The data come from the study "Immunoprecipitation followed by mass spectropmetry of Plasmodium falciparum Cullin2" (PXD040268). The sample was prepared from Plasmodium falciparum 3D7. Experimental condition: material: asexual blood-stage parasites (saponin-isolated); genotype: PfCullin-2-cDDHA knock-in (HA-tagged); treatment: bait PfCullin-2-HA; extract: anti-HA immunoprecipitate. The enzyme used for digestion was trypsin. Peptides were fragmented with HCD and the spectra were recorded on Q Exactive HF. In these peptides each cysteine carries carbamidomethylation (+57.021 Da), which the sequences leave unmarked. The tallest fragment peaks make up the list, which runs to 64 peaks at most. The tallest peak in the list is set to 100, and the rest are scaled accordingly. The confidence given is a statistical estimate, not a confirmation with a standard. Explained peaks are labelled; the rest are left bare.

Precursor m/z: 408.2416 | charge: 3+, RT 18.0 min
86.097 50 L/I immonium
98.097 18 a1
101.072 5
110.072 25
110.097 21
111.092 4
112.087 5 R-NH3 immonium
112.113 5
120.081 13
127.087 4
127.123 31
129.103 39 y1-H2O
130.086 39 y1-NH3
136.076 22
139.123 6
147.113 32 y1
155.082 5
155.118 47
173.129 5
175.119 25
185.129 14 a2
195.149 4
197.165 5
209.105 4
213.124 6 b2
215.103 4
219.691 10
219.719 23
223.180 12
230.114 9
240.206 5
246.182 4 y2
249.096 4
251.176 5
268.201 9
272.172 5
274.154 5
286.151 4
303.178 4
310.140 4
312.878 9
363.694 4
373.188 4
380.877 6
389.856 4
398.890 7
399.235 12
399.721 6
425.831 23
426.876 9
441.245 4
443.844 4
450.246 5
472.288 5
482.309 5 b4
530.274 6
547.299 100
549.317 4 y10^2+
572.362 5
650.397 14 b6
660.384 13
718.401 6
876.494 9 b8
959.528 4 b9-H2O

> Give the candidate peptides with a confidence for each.
- (+26)-VSIRPAPETVK - 0.85

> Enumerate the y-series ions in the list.
y1, y2 and y10.